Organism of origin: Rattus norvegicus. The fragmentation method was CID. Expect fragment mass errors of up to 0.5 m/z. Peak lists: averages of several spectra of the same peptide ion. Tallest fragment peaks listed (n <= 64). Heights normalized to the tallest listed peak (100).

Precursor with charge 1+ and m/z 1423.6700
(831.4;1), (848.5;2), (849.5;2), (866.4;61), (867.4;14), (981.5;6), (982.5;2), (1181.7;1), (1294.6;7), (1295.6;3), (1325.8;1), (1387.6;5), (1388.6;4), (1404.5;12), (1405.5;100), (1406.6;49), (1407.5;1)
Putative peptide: ELAEDGYSGVEVR
Match probability: 90%
Modifications: none
Calculated mass: 1422.6627 Da
Cleavages seen: 3 of 12
Organism: Rattus norvegicus
Residues the ladder does not order: L2-E4, G6-R13
Fragment ions:
(831.4;1) [none], (848.5;2) [none], (849.5;2) [none], (866.4;61) [y8], (867.4;14) [y8 iso1], (981.5;6) [y9], (982.5;2) [y9 iso1], (1181.7;1) [none], (1294.6;7) [y12], (1295.6;3) [y12 iso1], (1325.8;1) [none], (1387.6;5) [none], (1388.6;4) [none], (1404.5;12) [none], (1405.5;100) [p-H2O], (1406.6;49) [none], (1407.5;1) [none]